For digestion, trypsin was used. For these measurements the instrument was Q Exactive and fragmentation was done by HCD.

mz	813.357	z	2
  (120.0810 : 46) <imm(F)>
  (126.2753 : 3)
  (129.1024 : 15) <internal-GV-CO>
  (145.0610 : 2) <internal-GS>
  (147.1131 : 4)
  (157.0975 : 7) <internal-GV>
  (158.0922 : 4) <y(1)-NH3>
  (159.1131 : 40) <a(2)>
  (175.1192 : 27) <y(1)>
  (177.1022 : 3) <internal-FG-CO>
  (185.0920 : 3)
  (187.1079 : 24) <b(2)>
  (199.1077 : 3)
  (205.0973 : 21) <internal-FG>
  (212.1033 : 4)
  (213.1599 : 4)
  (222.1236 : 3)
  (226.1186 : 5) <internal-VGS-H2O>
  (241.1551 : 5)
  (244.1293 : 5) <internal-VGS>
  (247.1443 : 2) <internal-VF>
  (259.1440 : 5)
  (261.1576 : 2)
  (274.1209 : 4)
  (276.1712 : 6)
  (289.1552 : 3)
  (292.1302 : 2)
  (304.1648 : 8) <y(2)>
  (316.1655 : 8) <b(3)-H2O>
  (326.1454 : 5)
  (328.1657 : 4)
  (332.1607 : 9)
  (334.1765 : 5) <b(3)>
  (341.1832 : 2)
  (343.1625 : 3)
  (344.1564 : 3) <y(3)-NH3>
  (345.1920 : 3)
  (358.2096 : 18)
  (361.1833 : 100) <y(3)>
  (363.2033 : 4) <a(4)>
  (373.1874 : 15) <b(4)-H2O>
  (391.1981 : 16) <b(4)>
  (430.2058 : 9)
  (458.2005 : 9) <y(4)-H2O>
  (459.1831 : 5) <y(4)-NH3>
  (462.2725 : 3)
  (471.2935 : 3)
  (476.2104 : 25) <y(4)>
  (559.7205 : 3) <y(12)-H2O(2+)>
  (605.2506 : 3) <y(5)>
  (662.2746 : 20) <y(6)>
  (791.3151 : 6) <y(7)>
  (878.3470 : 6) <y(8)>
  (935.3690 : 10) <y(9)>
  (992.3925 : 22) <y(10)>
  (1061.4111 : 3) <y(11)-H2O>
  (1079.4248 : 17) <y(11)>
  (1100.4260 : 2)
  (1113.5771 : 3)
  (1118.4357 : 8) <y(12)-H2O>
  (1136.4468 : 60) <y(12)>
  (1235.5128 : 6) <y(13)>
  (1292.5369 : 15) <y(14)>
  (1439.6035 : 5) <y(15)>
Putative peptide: SVFGVGSGGSEGEDGER, confident
Modifications: none
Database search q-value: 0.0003
Neutral mass: 1624.699 Da
Residues whose order the peaks leave open: S1-V2